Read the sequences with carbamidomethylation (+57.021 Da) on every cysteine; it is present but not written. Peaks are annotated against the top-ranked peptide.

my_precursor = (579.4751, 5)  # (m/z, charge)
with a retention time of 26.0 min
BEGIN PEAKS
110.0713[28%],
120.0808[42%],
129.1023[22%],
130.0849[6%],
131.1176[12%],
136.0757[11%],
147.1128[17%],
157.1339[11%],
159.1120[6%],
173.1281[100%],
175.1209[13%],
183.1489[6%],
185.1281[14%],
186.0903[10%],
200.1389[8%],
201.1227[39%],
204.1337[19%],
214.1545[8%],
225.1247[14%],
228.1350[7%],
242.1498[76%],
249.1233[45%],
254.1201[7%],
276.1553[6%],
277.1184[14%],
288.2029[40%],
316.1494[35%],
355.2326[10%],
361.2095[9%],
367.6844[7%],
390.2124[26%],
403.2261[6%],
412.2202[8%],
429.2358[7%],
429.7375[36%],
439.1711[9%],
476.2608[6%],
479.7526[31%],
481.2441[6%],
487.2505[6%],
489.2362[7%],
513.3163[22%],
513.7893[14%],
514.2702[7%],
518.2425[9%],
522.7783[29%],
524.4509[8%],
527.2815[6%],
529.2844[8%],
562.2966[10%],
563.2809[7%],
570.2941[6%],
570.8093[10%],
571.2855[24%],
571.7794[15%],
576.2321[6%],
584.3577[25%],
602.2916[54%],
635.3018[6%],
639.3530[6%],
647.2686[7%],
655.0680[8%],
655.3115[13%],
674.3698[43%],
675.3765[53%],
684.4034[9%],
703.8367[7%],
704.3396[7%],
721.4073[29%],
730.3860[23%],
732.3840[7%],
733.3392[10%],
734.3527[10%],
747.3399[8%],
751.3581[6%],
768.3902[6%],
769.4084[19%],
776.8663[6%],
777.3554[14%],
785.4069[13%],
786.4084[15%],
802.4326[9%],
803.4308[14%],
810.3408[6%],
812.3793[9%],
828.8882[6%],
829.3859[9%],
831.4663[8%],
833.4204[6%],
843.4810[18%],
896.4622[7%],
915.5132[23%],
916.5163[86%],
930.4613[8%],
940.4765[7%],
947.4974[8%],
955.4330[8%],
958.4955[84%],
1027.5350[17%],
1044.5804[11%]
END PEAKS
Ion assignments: 175.1209 y1+; 288.2029 y2+; 403.2261 y3+; 639.3530 y5+; 768.3902 y6+; 896.4622 y7+; 635.3018 y10++; 703.8367 y11++; 747.3399 y12++; 828.8882 y13++; 704.3396 y18+++; 277.1184 b2+; 249.1233 a2+; 110.0713 imm(H); 120.0808 imm(F); 136.0757 imm(Y); 829.3859 y13++ M+1
Proposed sequence: FEPGQSHAGVVQYSHNQMQEHVDLR
Chance of being right: 90%
Mods: none
Formula: C124H185N39O40S
Calculated mass: 2892.3362 Da
Precursor mass error: +1.0 ppm
Intensity explained: 15%
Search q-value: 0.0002
Source protein: Collagen alpha-1(VI) chain (COL6A1, E1BI98)
Protein positions: 653-677
Protein's organism: Bos taurus
Stretches of unproven order: F1-E2, P3-H7, A8-Q12, N16-M18, H21-V22

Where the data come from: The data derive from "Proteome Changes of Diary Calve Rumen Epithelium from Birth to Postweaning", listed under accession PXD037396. The sample under study is from Bos taurus. The sample: strain: Holstein; material: rumen epithelium. The proteins had been digested by trypsin. Recorded with HCD fragmentation (instrument: Q Exactive HF).